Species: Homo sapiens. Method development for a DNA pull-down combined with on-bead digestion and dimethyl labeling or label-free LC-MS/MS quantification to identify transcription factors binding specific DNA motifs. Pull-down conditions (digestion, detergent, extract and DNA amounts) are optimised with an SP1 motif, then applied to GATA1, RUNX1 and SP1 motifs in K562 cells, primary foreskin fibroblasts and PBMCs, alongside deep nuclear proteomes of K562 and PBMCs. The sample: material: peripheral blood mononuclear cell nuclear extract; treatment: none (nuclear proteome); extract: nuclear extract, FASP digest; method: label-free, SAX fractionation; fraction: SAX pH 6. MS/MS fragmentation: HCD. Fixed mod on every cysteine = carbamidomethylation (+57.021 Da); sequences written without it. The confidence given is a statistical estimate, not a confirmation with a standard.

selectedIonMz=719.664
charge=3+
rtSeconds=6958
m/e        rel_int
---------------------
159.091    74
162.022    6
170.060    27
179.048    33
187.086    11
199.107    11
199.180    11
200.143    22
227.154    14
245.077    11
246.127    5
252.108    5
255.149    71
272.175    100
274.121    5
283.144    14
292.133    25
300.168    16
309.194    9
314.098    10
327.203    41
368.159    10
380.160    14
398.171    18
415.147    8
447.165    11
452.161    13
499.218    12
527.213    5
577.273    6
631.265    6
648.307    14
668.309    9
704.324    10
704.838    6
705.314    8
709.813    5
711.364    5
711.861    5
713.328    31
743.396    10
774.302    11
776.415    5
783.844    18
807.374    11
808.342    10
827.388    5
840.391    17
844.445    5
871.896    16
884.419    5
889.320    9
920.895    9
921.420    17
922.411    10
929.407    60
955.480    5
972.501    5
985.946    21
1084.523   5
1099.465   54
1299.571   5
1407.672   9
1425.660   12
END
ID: WLDESTPTKPIDNHACLC (firm, 99%)
Monoisotopic mass: 2155.9667 Da; Backbone bonds with an ion: 12 of 17; Protein's organism: Homo sapiens; Stretches of unproven order: P7-K9, P10-I11, N13-A15
Matched peaks: 179.048 y1; 292.133 y2; 452.161 y3; 774.302 y6; 889.320 y7; 1099.465 y9; 1425.660 y12; 713.328 y12++; 807.374 y14++; 871.896 y15++; 929.407 y16++; 985.946 y17++; 300.168 b2; 631.265 b5; 274.121 y2-H2O; 704.324 y12-H2O++; 920.895 y16-NH3++; 272.175 a2; 199.107 internal-TP; 245.077 internal-DE; 252.108 internal-NH; 309.194 internal-PTK-H2O; 327.203 internal-PTK; 577.273 internal-PIDNH; 648.307 internal-PIDNHA; 159.091 W immonium